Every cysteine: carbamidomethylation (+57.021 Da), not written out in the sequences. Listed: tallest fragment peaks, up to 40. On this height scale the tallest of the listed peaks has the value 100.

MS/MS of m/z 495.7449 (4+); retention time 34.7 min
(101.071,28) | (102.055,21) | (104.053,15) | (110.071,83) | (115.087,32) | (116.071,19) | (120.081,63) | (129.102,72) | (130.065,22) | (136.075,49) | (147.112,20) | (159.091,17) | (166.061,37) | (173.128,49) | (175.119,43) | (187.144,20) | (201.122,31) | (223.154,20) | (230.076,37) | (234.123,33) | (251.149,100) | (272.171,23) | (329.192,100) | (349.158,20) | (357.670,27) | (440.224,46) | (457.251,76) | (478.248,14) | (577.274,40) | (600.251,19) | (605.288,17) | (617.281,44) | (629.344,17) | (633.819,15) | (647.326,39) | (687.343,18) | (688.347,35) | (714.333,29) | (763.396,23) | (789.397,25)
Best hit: LHFEMTHKEIPCQGPR
Posterior probability: 0.99
Modified residues: only the fixed ones
Molecular formula: C86H134N26O24S2
Error: -0.0 ppm
Intensity explained: 56%
Bond coverage: 8 of 15
Protein: A-kinase anchor protein 3 (AKAP3, O75969)
Protein positions: 97-112
Species: Homo sapiens
Precursor neutral mass: 1978.950 Da
Residues whose order the peaks leave open: L1-H2, F3-E9
Peak identities:
(101.071,28) "imm Q" | (102.055,21) "imm E" | (104.053,15) "imm M" | (110.071,83) "imm H" | (115.087,32) "n/a" | (116.071,19) "n/a" | (120.081,63) "imm F" | (129.102,72) "n/a" | (130.065,22) "n/a" | (136.075,49) "n/a" | (147.112,20) "n/a" | (159.091,17) "n/a" | (166.061,37) "n/a" | (173.128,49) "n/a" | (175.119,43) "y_1" | (187.144,20) "n/a" | (201.122,31) "n/a" | (223.154,20) "a_2" | (230.076,37) "n/a" | (234.123,33) "n/a" | (251.149,100) "b_2" | (272.171,23) "y_2" | (329.192,100) "y_3" | (349.158,20) "y_6-NH3^2+" | (357.670,27) "y_6^2+" | (440.224,46) "y_4-NH3" | (457.251,76) "y_4" | (478.248,14) "n/a" | (577.274,40) "b_9^2+" | (600.251,19) "y_5-NH3" | (605.288,17) "n/a" | (617.281,44) "y_5" | (629.344,17) "n/a" | (633.819,15) "b_10^2+" | (647.326,39) "n/a" | (687.343,18) "n/a" | (688.347,35) "n/a" | (714.333,29) "y_6" | (763.396,23) "n/a" | (789.397,25) "n/a"

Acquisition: This one is from Homo sapiens. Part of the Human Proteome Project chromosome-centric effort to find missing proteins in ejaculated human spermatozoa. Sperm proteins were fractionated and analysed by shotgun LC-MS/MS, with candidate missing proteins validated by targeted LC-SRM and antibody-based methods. Recorded for this sample: material: ejaculated spermatozoa. Protease for the digest: trypsin. Fragmented by HCD.